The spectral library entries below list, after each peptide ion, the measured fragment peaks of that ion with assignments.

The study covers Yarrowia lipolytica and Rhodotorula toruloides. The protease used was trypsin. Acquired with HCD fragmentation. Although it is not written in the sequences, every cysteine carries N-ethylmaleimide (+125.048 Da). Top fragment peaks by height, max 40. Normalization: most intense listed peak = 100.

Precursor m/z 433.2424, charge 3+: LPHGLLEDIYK
110.070	8	imm. H
120.080	100	?
129.101	7	y1-18
136.075	19	imm. Y
147.112	9	y1
155.080	9	?
178.325	17	?
233.141	6	?
233.163	51	?
235.117	12	?
244.165	7	?
245.166	12	?
245.661	10	?
258.143	9	?
261.160	13	?
268.166	8	?
279.690	7	?
286.139	27	?
302.203	8	?
308.174	6	?
310.175	29	y2
320.123	10	?
358.171	9	?
376.189	6	?
405.222	17	b4
418.778	16	?
490.313	7	a5
518.310	22	b5
538.286	23	y4
544.290	15	y9^2
549.284	21	?
583.812	13	y10-18^2
592.816	8	y10^2
603.376	8	?
631.395	11	b6
649.321	7	y5-18
667.329	22	y5
767.443	6	?
768.445	7	?
950.526	10	y8
Reliability: confident, 99%

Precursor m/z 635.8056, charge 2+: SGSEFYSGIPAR
120.080	5	imm. F
136.075	4	imm. Y
145.060	5	b2
175.118	8	y1
178.325	5	?
199.070	6	SE-18 internal
214.081	9	b3-18
217.081	6	SE internal
232.092	12	b3
283.144	4	?
315.129	5	?
325.113	8	?
326.181	5	y3-17
343.124	19	b4-18
343.208	63	y3
361.136	13	b4
364.152	4	SEF internal
448.250	5	?
456.294	6	y4
462.197	4	?
463.181	6	?
480.210	7	a5
490.193	16	b5-18
508.203	9	b5
513.315	33	y5
521.767	5	?
586.319	9	?
592.784	4	?
600.347	79	y6
626.804	9	p-18^2
653.260	8	b6-18
671.269	4	b6
680.334	4	?
763.411	100	y7
797.310	4	b8-18
895.489	4	?
910.479	69	y8
928.407	5	b9
1039.520	17	y9
1126.557	4	y10
Reliability: confident, 99%